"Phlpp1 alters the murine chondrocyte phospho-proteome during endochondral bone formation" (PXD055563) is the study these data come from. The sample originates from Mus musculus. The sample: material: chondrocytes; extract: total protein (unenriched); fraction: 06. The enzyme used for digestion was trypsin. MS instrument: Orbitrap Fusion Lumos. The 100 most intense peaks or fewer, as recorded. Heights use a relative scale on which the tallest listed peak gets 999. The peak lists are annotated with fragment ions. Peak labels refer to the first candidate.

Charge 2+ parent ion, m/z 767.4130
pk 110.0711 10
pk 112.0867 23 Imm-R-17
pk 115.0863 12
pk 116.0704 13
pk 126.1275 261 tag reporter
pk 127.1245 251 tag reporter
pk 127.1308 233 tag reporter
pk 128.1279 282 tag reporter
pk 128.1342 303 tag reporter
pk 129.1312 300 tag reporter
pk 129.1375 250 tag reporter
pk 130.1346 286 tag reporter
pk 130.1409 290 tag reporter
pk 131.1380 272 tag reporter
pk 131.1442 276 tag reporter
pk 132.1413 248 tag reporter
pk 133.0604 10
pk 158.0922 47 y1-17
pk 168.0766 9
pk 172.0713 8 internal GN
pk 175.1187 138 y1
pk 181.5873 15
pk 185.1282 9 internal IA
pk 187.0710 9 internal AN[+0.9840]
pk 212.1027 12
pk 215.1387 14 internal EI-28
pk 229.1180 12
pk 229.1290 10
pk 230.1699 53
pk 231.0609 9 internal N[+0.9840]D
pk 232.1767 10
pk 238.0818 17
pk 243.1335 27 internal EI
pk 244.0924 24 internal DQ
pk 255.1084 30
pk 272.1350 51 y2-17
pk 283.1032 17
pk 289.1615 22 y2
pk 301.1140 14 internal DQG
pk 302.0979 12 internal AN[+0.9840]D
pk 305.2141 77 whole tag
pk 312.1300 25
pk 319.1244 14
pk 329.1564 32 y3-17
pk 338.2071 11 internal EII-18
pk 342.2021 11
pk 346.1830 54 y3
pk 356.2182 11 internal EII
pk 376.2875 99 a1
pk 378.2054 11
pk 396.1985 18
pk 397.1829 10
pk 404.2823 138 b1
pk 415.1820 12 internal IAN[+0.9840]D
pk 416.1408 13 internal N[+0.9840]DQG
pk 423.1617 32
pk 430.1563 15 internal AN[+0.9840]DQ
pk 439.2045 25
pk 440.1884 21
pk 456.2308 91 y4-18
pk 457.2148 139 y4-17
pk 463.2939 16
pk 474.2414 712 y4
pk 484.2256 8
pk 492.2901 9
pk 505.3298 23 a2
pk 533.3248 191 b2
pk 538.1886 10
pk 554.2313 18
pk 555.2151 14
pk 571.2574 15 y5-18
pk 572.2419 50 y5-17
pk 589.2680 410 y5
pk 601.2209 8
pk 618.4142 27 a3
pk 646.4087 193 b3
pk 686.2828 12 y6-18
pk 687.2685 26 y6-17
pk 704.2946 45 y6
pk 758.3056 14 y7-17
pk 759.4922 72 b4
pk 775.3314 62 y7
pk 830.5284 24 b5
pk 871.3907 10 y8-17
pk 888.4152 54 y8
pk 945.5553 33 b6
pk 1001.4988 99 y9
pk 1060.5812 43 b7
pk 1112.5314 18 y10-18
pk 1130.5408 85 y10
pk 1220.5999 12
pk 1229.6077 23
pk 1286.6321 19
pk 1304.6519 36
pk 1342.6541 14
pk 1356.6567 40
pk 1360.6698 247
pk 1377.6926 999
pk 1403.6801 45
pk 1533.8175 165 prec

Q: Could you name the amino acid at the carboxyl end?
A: Arginine (R).

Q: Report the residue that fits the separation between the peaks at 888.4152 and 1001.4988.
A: Subtraction gives 113.0836, which matches the residue mass of leucine or isoleucine (L/I) (113.0841).

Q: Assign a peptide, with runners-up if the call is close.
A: [+304.2071]-VEIIAN[+0.9840]DQGNR 99%